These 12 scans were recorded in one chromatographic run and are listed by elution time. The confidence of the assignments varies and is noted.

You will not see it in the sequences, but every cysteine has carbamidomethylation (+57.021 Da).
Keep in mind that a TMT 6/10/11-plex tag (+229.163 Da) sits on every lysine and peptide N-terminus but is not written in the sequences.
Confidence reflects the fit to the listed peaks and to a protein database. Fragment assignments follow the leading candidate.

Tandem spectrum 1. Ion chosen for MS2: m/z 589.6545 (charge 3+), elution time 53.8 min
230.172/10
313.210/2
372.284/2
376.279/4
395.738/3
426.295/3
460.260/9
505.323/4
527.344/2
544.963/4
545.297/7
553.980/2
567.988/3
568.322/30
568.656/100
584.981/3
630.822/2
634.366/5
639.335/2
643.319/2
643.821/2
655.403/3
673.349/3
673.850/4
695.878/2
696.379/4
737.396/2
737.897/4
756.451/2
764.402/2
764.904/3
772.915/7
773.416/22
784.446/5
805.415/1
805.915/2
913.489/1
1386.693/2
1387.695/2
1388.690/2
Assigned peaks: 376.279 y1, 505.323 y2, 634.366 y3, 395.738 y4++, 460.260 y5++, 639.335 y8++, 695.878 y9++, 630.822 y8-NH3++, 426.295 b2-CH4SO, 527.344 b3-CH4SO, 655.403 b4-CH4SO, 784.446 b5-CH4SO, 913.489 b6-CH4SO, 568.322 p-CH4SO+++, 230.172 intact tag, 696.379 y9++ isotope
Possible sequences:
1) M(ox)LTQEEREEK (90%)
Formula: C68[13C]8H129N17[15N]2O26S
Calculated mass: 1765.9286 Da
Bonds covered: 7 of 9
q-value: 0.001
Protein's organism: Desulfitobacterium hafniense
Residues the ladder does not order: T3-E5

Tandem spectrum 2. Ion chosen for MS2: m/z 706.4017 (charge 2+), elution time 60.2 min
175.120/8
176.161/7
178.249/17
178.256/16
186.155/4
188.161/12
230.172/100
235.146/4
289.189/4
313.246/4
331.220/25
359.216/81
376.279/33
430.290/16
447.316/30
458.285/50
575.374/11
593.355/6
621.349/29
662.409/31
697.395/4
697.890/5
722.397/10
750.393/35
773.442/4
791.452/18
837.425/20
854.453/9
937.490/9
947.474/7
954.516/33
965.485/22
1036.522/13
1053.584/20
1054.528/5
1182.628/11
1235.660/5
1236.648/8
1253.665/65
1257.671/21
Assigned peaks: 376.279 y1, 447.316 y2, 575.374 y3, 662.409 y4, 791.452 y5, 954.516 y6, 1053.584 y7, 359.216 b1, 458.285 b2, 621.349 b3, 750.393 b4, 837.425 b5, 965.485 b6, 1036.522 b7, 773.442 y5-H2O, 937.490 y6-NH3, 947.474 b6-H2O, 331.220 a1, 430.290 a2, 593.355 a3, 722.397 a4, 697.395 p-H2O++, 697.890 p-NH3++, 230.172 intact tag
Possible sequences:
1) EVYESQAK (99%)
Formula: C57[13C]8H104N12[15N]2O20
Calculated mass: 1410.7760 Da
Bonds covered: 7 of 7
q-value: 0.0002
Protein's organism: Desulfitobacterium hafniense
Residues the ladder does not order: none

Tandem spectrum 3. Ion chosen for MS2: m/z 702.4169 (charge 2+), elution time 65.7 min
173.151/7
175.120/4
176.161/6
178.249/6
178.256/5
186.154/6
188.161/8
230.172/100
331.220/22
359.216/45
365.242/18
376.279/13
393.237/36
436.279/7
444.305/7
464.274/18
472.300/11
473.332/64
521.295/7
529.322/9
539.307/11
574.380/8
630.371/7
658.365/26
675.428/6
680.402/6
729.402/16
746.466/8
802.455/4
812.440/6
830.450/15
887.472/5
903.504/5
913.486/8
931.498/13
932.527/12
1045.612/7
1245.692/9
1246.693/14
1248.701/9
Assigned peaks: 376.279 y1, 473.332 y2, 574.380 y3, 675.428 y4, 746.466 y5, 932.527 y7, 1045.612 y8, 359.216 b1, 472.300 b2, 529.322 b3, 658.365 b4, 729.402 b5, 830.450 b6, 931.498 b7, 812.440 b6-H2O, 913.486 b7-H2O, 331.220 a1, 444.305 a2, 630.371 a4, 802.455 a6, 903.504 a7, 230.172 intact tag
Possible sequences:
1) EIGEATTPK (99%)
Formula: C56[13C]8H108N12[15N]2O20
Calculated mass: 1402.8073 Da
Bonds covered: 8 of 8
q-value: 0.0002
Protein's organism: Desulfitobacterium hafniense
Residues the ladder does not order: none

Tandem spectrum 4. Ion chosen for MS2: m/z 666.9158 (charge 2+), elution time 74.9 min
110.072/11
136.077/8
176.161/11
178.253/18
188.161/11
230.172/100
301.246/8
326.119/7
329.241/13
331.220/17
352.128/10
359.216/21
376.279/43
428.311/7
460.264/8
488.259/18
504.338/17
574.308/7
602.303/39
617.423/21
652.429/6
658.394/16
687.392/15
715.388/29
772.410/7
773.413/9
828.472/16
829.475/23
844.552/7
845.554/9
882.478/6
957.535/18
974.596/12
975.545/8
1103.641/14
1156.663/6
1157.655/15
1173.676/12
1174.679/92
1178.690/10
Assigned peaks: 376.279 y1, 329.241 b1, 428.311 b2, 957.535 b7, 652.429 b4-H2O, 301.246 a1, 658.394 p-NH3++, 230.172 intact tag
Possible sequences:
1) VVIETGEK (60%)
2) VSLEDAIK (10%)
Different peptides fit this precursor.

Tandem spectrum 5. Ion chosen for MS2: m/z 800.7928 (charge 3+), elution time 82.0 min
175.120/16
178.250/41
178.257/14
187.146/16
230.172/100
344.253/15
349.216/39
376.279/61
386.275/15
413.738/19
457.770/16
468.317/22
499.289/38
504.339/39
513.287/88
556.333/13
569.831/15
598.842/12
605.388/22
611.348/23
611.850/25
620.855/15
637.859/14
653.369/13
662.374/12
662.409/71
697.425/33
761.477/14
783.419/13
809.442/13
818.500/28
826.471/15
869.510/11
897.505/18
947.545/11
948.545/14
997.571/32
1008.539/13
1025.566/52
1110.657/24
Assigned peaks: 376.279 y1, 504.339 y2, 605.388 y3, 662.409 y4, 761.477 y5, 818.500 y6, 947.545 y7, 386.275 b1, 697.425 b4, 349.216 b4++, 826.471 b5, 413.738 b5++, 897.505 b6, 1025.566 b7, 513.287 b7++, 569.831 b8++, 468.317 b2-NH3, 809.442 b5-NH3, 1008.539 b7-NH3, 611.348 b9-H2O++, 869.510 a6, 997.571 a7, 230.172 intact tag, 611.850 b9-H2O++ isotope
Possible sequences:
1) RVPDEAQITTIEGVGTQK (99%)
Formula: C98[13C]8H180N26[15N]2O34
Calculated mass: 2399.3426 Da
Bonds covered: 13 of 17
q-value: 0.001
Protein's organism: Desulfitobacterium hafniense
Residues the ladder does not order: V2-D4, T9-I11

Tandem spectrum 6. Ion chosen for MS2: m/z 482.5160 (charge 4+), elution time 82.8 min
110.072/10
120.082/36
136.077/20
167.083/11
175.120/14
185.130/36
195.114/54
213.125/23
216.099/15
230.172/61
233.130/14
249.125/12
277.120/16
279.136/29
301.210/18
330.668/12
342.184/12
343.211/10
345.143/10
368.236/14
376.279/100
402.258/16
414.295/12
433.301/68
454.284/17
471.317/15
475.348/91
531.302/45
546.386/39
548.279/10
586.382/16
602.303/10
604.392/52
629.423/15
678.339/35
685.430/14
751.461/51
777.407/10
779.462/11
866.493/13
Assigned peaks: 376.279 y1, 433.301 y2, 546.386 y3, 301.210 b1, 402.258 b2, 531.302 b3, 678.339 b4, 777.407 b5, 629.423 y4-CH4SO, 345.143 int. SQE, 230.172 intact tag
Possible sequences:
1) ATEM(ox)VSQEIM(ox)LGK (99%)
Formula: C76[13C]8H145N17[15N]2O27S2
Calculated mass: 1926.0208 Da
Bonds covered: 8 of 12
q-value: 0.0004
Protein's organism: Desulfitobacterium hafniense
Residues the ladder does not order: S6-M10

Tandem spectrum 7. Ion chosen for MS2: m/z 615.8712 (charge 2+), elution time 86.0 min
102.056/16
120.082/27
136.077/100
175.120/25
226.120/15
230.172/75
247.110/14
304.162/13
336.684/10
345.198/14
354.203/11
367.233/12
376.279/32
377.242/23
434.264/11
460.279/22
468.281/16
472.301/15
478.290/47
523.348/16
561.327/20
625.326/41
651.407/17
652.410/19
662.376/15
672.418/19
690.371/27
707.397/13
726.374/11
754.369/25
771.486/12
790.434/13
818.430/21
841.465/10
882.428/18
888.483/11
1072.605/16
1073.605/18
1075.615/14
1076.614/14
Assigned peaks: 175.120 y1, 304.162 y2, 888.483 y8, 472.301 b2, 672.418 b4, 771.486 b5, 102.056 imm. E, 230.172 intact tag
Possible sequences:
1) LEISVVGER (90%)
Formula: C51[13C]4H96N13[15N]O17
Calculated mass: 1229.7182 Da
Bonds covered: 6 of 8
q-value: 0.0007
Protein's organism: Desulfitobacterium hafniense
Residues the ladder does not order: I3-S4, V6-G7

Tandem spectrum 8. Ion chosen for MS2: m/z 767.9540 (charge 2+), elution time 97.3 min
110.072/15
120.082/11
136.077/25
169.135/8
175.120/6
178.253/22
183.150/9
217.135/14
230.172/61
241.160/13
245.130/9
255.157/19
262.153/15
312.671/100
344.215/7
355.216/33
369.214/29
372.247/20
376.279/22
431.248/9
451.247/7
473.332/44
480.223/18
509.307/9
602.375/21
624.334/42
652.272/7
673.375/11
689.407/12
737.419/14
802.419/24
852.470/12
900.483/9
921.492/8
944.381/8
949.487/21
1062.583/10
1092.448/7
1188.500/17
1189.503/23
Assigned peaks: 376.279 y1, 473.332 y2, 344.215 b1, 431.248 b2, 673.375 b4, 802.419 b5, 949.487 b6, 1062.583 b7, 921.492 a6, 120.082 imm. F, 230.172 intact tag
Possible sequences:
1) NSLEEFIPK (99%)
Formula: C65[13C]8H117N13[15N]2O20
Calculated mass: 1533.8808 Da
Bonds covered: 7 of 8
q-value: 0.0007
Protein's organism: Desulfitobacterium hafniense
Residues the ladder does not order: L3-E4

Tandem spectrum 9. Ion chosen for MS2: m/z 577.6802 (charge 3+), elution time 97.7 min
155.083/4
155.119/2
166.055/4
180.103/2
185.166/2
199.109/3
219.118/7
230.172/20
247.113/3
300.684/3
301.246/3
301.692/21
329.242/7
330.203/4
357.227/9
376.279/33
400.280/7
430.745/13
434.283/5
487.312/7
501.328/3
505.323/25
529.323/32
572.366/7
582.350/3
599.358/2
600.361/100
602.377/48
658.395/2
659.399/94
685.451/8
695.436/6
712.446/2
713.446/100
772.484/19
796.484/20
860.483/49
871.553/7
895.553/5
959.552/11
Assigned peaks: 376.279 y1, 505.323 y2, 602.377 y3, 301.692 y3++, 659.399 y4, 330.203 y4++, 772.484 y5, 871.553 y6, 329.242 b1, 400.280 b2, 529.323 b3, 600.361 b4, 713.446 b5, 860.483 b6, 959.552 b7, 487.312 y2-H2O, 582.350 b4-H2O, 695.436 b5-H2O, 796.484 b6-CH4SO, 895.553 b7-CH4SO, 301.246 a1, 501.328 a3, 572.366 a4, 685.451 a5, 155.083 int. GP, 219.118 int. M(ox)V-CO, 247.113 int. M(ox)V, 230.172 intact tag
Possible sequences:
1) VAEAIM(ox)VLGPEK (99%)
Formula: C72[13C]8H137N15[15N]2O22S
Calculated mass: 1730.0054 Da
Bonds covered: 11 of 11
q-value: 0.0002
Protein's organism: Desulfitobacterium hafniense
Residues the ladder does not order: none

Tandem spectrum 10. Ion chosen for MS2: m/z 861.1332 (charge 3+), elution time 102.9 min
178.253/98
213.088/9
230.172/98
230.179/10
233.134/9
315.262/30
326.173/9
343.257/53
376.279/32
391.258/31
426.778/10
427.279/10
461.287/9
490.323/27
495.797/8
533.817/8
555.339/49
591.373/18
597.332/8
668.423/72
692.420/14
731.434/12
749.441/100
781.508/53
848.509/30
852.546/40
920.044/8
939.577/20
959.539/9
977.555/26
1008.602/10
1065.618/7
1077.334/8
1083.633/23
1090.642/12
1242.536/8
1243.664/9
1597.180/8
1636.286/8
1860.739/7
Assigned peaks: 376.279 y1, 490.323 y2, 591.373 y3, 692.420 y4, 749.441 y5, 848.509 y6, 977.555 y7, 1090.642 y8, 343.257 b1, 555.339 b3, 668.423 b4, 781.508 b5, 852.546 b6, 939.577 b7, 1083.633 b9, 1243.664 b10, 731.434 y5-H2O, 959.539 y7-H2O, 1008.602 b8-H2O, 1065.618 b9-H2O, 315.262 a1, 213.088 int. PD, 326.173 int. PDI, 597.332 int. PDIIAS, 230.172 intact tag
Possible sequences:
1) IPDIIASSGCTM(ox)IEVGTTNK (99%)
Formula: C104[13C]8H191N25[15N]2O37S2
Calculated mass: 2580.3545 Da
Bonds covered: 16 of 19
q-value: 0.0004
Protein's organism: Desulfitobacterium hafniense
Residues the ladder does not order: P2-D3, S8-G9, T11-M12

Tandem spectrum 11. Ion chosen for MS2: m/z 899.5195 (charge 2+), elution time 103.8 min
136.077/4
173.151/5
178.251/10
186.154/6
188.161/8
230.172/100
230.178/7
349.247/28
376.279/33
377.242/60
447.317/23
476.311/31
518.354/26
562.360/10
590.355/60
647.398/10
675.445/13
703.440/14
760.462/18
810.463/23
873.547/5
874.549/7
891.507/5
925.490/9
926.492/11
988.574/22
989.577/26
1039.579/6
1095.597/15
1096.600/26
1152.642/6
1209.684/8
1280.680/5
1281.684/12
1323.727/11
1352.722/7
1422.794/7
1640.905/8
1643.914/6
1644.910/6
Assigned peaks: 376.279 y1, 447.317 y2, 518.354 y3, 647.398 y4, 810.463 y5, 925.490 y6, 1095.597 y8, 377.242 b1, 476.311 b2, 590.355 b3, 703.440 b4, 760.462 b5, 873.547 b6, 988.574 b7, 1280.680 b9, 349.247 a1, 562.360 a3, 675.445 a4, 136.077 imm. Y, 230.172 intact tag, 926.492 y6 isotope, 989.577 b7 isotope
Possible sequences:
1) FVNIGLDYEAAK (99%)
Formula: C78[13C]8H134N16[15N]2O23
Calculated mass: 1797.0078 Da
Bonds covered: 11 of 11
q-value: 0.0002
Protein's organism: Desulfitobacterium hafniense
Residues the ladder does not order: none

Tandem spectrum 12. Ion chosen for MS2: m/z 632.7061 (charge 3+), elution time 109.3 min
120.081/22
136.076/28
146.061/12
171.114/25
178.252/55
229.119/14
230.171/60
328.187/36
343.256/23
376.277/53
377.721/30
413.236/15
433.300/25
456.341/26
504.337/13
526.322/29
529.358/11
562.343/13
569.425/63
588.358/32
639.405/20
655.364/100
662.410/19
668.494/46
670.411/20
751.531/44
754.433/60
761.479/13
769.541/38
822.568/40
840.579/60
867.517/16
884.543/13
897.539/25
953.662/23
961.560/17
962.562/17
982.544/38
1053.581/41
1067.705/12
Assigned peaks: 376.277 y1, 588.358 y3, 662.410 b4, 761.479 b5, 961.560 b7, 136.076 imm. Y, 230.171 intact tag, 962.562 b7 isotope
Possible sequences:
1) VIYGVEAYLAPDK (90%)
Formula: C84[13C]8H144N16[15N]2O24
Calculated mass: 1895.0810 Da
Bonds covered: 5 of 12
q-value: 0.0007
Protein's organism: Desulfitobacterium hafniense
Residues the ladder does not order: V1-G4, E6-A7, Y8-A10, P11-D12

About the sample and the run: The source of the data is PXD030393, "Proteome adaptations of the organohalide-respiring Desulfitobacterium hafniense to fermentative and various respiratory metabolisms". The sample material stems from Desulfitobacterium hafniense DCB-2. Conditions of this sample: strain: DCB-2; material: cells; extract: OFF-Gel peptide fraction; fraction: 02. The digest was prepared with trypsin. Note that the data were acquired on Orbitrap Fusion Lumos with HCD fragmentation.